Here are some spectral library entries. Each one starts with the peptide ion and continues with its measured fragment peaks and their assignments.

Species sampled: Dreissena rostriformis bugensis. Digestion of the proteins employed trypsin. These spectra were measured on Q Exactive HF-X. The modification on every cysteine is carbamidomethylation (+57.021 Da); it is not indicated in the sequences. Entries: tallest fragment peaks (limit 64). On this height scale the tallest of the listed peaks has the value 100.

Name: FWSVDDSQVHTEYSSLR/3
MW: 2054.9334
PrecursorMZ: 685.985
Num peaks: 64
101.071 7 imm Q
110.071 26 imm H
120.081 78 imm F
129.066 11
129.102 14
130.065 23
132.081 13
136.075 8 imm Y
147.091 7
159.091 26 imm W
159.113 21 SV-CO internal
175.087 100
175.118 21 y1
187.086 21
187.107 10 SV internal
201.123 7 SL internal
203.103 9
216.098 13 SQ internal
240.098 21
258.109 16
306.160 66 a2
318.092 7 DDS internal
334.154 33 b2
403.176 7 b3-H2O
417.162 8 SVDD internal
417.234 13
462.266 9 y4
487.735 8 y8-H2O++
496.739 13 y8++
506.272 7
545.220 8
590.325 30
625.332 21 y5
644.815 8 y11-H2O++
653.821 19 y11++
674.326 22
679.347 11
703.415 16
706.387 9
706.879 10
707.387 11
711.337 12 y12++
728.375 7
754.374 17 y6
768.844 19 y13++
791.931 9
818.377 10 y14++
821.398 7
840.472 13
849.444 8
849.944 9
852.898 13 y15-H2O++
853.391 17 y15-NH3++
855.420 52 y7
861.900 40 y15++
898.973 8
901.487 7
919.493 13
955.469 7
974.474 10 y8-H2O
992.478 83 y8
1042.521 8
1091.546 28 y9
1306.628 7 y11
Match probability: 0.99

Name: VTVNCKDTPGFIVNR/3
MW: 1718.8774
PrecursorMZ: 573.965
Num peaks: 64
101.071 10
110.072 11
120.081 26 imm F
128.107 23
129.102 29
132.078 13
133.043 8 imm C(cam)
136.076 15
147.113 8
155.082 11 PG internal
155.118 7
158.093 5 y1-NH3
173.129 71 a2
175.119 30 y1
183.113 24 b2-H2O
187.087 8
193.097 15
201.124 52 b2
214.119 10 VN internal
216.114 17
233.165 6
244.108 18
272.136 9 y2-NH3
275.080 18 NC internal
282.180 10 b3-H2O
289.132 14 CK internal
289.163 13 y2
302.150 8 PGF internal
371.204 6 y3-NH3
374.150 8 VNC internal
386.146 7
388.230 49 y3
401.732 21 y7++
415.232 6 PGFI internal
501.178 5
501.314 42 y4
518.202 7 NCKD internal
602.299 11
603.295 5
617.269 8
619.250 11
648.384 24 y5
653.831 14 y11++
668.327 9
700.309 6
702.340 8 y12-NH3++
705.404 55 y6
710.853 18 y12++
718.316 11
760.386 11 y13++
774.340 22
799.365 11
802.457 100 y7
810.910 11 y14++
819.372 7
859.480 8
903.357 12
903.503 28 y8
904.541 13
918.433 6 b8
950.502 6
1000.517 6 y9-H2O
1018.530 43 y9
1146.629 11 y10
Match probability: 0.99

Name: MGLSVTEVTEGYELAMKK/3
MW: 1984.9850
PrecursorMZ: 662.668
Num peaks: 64
102.055 12 imm E
104.053 57 imm M
110.071 11
120.081 33
129.102 34 y1-H2O
130.086 11 y1-NH3
136.076 46 imm Y
147.112 15 y1
159.091 11
159.113 8
161.075 9 a2
173.129 10
175.119 60
183.113 9
183.149 9
185.129 9
187.107 16
189.069 35 b2
197.129 11
201.124 20
203.103 11
215.139 9
229.119 8
231.097 32
240.134 10
270.146 8
275.208 11 y2
299.175 10
302.154 10 b3
330.164 11 VTE internal
339.202 8
406.248 9 y3
410.374 9
415.254 13
416.258 18
438.250 13
477.286 13 y4
513.352 39
590.371 9 y5
605.341 10
613.854 9
614.351 13
632.361 13
637.334 9
645.348 14
653.378 29
653.869 100
719.416 8 y6
749.876 13 y13++
750.383 13 y13++ 13C
780.390 10
811.410 29
874.469 26
886.512 41
939.504 50 y8
1068.528 24 y9
1121.643 11
1149.642 19
1167.661 9
1169.586 58 y10
1210.663 8
1268.646 18 y11
1397.707 9 y12
1498.737 14 y13
Match probability: 0.99